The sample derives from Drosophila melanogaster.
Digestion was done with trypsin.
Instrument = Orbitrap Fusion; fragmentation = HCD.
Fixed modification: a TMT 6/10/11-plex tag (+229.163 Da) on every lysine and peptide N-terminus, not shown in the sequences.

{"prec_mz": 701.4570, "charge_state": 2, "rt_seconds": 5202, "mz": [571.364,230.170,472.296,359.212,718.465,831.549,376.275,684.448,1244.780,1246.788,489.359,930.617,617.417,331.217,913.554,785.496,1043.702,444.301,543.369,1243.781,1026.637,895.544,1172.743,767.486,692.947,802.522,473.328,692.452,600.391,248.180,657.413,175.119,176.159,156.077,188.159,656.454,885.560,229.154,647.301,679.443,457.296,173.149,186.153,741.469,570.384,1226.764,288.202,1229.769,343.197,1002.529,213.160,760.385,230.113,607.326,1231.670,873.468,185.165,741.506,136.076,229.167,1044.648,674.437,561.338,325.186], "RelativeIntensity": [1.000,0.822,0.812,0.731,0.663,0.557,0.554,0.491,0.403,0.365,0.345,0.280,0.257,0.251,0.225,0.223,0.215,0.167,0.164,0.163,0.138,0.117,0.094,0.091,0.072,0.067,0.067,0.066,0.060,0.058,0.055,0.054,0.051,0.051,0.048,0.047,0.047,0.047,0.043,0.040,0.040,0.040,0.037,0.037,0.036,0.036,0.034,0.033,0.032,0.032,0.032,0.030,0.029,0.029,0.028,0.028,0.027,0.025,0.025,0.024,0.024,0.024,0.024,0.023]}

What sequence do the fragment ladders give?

The precursor, m/z 701.4570 with charge state 2+, has neutral mass 1400.899 Da.

The y-ion series, read from the C-terminus, with a start of 19.018 (water plus a proton):
y1 376.275: +357.257 = K(+229.16)
y2 489.359: +113.084 = L/I
y3 617.417: +128.058 = Q
y4 718.465: +101.048 = T
y5 831.549: +113.084 = L/I
y6 930.617: +99.068 = V
y7 1043.702: +113.085 = L/I
The last y ion falls 358.20 short of MH+, which corresponds to E with the terminal +229.16

Take a proton (1.007) as the start and read the b series from the N-terminus:
b1 359.212: +358.205 = E with the terminal +229.16
b2 472.296: +113.084 = L/I
b3 571.364: +99.068 = V
b4 684.448: +113.084 = L/I
b5 785.496: +101.048 = T
b6 913.554: +128.058 = Q
b7 1026.637: +113.083 = L/I
MH+ less water exceeds the last b ion by 357.26, corresponding to K(+229.16)

The peptide ELVITQLK is the match, with a theoretical mass of 1400.901 Da. These steps cannot tell L from I.

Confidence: 99%
Peaks accounted for:
m/z 185.165: int LV-CO
m/z 213.160: int LV
m/z 230.113: int TQ
m/z 230.170: tag ion
m/z 325.186: int ITQ-H2O
m/z 331.217: a1
m/z 343.197: int ITQ
m/z 359.212: b1
m/z 376.275: y1
m/z 444.301: a2
m/z 457.296: y6-NH3^2+
m/z 472.296: b2
m/z 489.359: y2
m/z 543.369: a3
m/z 571.364: b3
m/z 600.391: y3-NH3
m/z 617.417: y3
m/z 656.454: a4
m/z 684.448: b4
m/z 692.452: prec-H2O^2+
m/z 692.947: prec-NH3^2+
m/z 718.465: y4
m/z 767.486: b5-H2O
m/z 785.496: b5
m/z 831.549: y5
m/z 885.560: a6
m/z 895.544: b6-H2O
m/z 913.554: b6
m/z 930.617: y6
m/z 1026.637: b7
m/z 1043.702: y7